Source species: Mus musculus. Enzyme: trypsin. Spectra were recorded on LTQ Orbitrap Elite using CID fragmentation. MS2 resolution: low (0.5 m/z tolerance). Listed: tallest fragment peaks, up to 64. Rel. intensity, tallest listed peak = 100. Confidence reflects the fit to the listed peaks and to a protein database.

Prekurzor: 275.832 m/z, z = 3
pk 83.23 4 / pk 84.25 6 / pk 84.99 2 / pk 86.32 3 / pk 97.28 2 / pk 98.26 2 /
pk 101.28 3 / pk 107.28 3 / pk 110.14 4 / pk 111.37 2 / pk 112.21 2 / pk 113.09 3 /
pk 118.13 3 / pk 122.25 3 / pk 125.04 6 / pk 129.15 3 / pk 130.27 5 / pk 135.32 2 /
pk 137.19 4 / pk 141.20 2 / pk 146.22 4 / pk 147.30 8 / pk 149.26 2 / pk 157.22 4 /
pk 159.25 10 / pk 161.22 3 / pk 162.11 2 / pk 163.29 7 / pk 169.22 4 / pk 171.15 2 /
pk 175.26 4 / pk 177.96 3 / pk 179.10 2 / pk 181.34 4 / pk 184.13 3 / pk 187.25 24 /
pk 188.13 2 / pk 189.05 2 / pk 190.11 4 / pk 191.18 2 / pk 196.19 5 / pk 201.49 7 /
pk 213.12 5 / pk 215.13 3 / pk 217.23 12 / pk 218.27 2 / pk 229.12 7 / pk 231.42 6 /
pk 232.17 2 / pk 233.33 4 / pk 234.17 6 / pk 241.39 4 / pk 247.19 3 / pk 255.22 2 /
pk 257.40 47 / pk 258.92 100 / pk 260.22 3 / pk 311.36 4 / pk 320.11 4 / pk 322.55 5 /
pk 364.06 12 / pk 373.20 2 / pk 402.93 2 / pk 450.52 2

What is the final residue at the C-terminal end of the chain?
Lysine, i.e. K.

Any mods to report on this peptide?
No.

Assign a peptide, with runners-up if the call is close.
VSEHILK
Match probability: 0.98

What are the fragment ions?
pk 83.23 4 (?) / pk 84.25 6 (?) / pk 84.99 2 (?) / pk 86.32 3 (?) / pk 97.28 2 (?) / pk 98.26 2 (?) /
pk 101.28 3 (?) / pk 107.28 3 (?) / pk 110.14 4 (immonium H) / pk 111.37 2 (?) / pk 112.21 2 (?) / pk 113.09 3 (?) /
pk 118.13 3 (?) / pk 122.25 3 (?) / pk 125.04 6 (?) / pk 129.15 3 (?) / pk 130.27 5 (?) / pk 135.32 2 (?) /
pk 137.19 4 (?) / pk 141.20 2 (?) / pk 146.22 4 (?) / pk 147.30 8 (y1) / pk 149.26 2 (?) / pk 157.22 4 (?) /
pk 159.25 10 (a2) / pk 161.22 3 (?) / pk 162.11 2 (?) / pk 163.29 7 (?) / pk 169.22 4 (?) / pk 171.15 2 (?) /
pk 175.26 4 (?) / pk 177.96 3 (?) / pk 179.10 2 (?) / pk 181.34 4 (?) / pk 184.13 3 (?) / pk 187.25 24 (b2 or y3^2+) /
pk 188.13 2 (?) / pk 189.05 2 (?) / pk 190.11 4 (?) / pk 191.18 2 (?) / pk 196.19 5 (?) / pk 201.49 7 (?) /
pk 213.12 5 (?) / pk 215.13 3 (?) / pk 217.23 12 (?) / pk 218.27 2 (?) / pk 229.12 7 (?) / pk 231.42 6 (?) /
pk 232.17 2 (?) / pk 233.33 4 (?) / pk 234.17 6 (?) / pk 241.39 4 (?) / pk 247.19 3 (?) / pk 255.22 2 (?) /
pk 257.40 47 (?) / pk 258.92 100 (?) / pk 260.22 3 (y2) / pk 311.36 4 (?) / pk 320.11 4 (?) / pk 322.55 5 (?) /
pk 364.06 12 (y6^2+) / pk 373.20 2 (y3) / pk 402.93 2 (?) / pk 450.52 2 (?)

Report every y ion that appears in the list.
y1, y2, y3 and y6.

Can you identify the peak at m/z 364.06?
m/z 364.06: y6^2+, the last 6 residues (SEHILK), charge 2+.